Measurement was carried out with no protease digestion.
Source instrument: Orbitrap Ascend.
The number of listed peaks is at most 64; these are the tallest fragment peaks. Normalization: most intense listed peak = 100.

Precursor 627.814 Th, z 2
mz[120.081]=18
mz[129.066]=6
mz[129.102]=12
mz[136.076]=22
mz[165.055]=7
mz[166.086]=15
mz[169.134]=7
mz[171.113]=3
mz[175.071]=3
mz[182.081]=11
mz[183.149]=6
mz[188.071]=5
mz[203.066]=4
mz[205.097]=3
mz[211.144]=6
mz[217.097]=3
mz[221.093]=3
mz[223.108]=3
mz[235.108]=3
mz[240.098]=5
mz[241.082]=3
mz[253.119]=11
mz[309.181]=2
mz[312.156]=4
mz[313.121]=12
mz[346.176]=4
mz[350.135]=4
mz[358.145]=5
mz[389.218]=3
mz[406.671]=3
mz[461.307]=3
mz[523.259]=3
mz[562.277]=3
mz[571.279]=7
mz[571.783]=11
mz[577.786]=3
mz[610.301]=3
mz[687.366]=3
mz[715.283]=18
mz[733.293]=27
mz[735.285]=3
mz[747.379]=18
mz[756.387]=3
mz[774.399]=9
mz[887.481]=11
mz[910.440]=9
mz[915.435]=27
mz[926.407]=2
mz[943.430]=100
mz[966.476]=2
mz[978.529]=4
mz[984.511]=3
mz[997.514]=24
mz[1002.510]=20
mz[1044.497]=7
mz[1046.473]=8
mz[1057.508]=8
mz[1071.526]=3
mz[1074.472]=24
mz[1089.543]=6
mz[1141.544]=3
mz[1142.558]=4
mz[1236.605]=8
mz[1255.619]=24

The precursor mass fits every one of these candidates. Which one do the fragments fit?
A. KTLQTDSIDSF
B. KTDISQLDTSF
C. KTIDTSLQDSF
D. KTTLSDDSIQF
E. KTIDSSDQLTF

Final answer: A, KTLQTDSIDSF. The b and y ion matches total 7 for A, 5 for B, 5 for C, 2 for D and 2 for E.

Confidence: high
Assignments:
* 166.086 = y1
* 253.119 = y2
* 687.366 = b6
* 774.399 = b7
* 887.481 = b8
* 1002.510 = b9
* 1089.543 = b10
* 235.108 = y2-H2O
* 350.135 = y3-H2O
* 756.387 = b7-H2O
* 1071.526 = b10-H2O
* 120.081 = imm F
Likely also present: RMDENSPLMY, 2+, precursor 628.28. Ions: y1 182.081, y2 313.121, y4 523.259, b6 733.293, b8 943.430, b9 1074.472